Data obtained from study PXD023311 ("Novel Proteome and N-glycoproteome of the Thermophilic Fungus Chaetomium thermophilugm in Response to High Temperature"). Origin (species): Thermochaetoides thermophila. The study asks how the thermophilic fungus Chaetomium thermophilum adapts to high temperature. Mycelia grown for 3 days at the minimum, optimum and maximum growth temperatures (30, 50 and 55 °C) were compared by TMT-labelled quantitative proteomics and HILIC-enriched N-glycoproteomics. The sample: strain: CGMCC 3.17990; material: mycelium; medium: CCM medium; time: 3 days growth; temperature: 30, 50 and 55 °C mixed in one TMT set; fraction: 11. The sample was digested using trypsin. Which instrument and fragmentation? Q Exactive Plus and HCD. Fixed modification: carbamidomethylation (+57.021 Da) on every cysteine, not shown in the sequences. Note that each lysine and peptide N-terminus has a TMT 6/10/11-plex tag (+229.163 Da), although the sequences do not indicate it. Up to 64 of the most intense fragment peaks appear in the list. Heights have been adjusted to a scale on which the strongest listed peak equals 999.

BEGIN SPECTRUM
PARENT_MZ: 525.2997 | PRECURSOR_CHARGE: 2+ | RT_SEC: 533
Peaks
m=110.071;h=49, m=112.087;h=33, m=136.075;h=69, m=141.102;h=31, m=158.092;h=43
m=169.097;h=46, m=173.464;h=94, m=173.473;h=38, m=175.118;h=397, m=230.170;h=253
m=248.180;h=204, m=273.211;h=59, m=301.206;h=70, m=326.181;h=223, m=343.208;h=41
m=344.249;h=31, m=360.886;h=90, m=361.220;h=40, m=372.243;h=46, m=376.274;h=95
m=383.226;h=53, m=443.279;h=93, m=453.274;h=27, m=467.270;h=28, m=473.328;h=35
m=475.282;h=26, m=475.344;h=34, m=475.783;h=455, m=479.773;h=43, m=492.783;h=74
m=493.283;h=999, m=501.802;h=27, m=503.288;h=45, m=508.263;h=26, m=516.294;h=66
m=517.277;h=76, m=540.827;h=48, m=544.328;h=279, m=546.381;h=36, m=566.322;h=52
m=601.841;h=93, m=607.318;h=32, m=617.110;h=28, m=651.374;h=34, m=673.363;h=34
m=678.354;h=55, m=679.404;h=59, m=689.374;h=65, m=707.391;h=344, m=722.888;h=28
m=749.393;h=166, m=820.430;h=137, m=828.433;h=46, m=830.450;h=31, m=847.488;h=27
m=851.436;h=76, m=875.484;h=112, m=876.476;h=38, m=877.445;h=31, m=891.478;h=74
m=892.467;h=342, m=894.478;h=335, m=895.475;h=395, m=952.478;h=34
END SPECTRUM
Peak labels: {"Imm-R-NH3": 112.09, "Imm-Y": 136.08, "y1-NH3": 158.09, "y1": 175.12, "intact tag": 230.17, "a1": 273.21, "b1": 301.21, "y3-NH3": 326.18, "y3": 343.21, "a2": 344.25, "b2": 372.24, "b3": 443.28, "prec-H2O++": 516.29, "b4": 544.33, "y5": 607.32, "y6": 678.35, "b5-H2O": 689.37, "b5": 707.39, "y7": 749.39, "a7": 847.49, "b7": 875.48}
Potential peptides:
#1 AAATYPAR, probability 99%
Mods: only the fixed ones
Calculated monoisotopic mass: 1048.5868 Da
Intensity explained: 35%
Bond coverage: 6 of 7
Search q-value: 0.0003
From protein: serine--tRNA ligase (CTHT_0007410, G0RYP4)
Precursor neutral mass: 1048.585 Da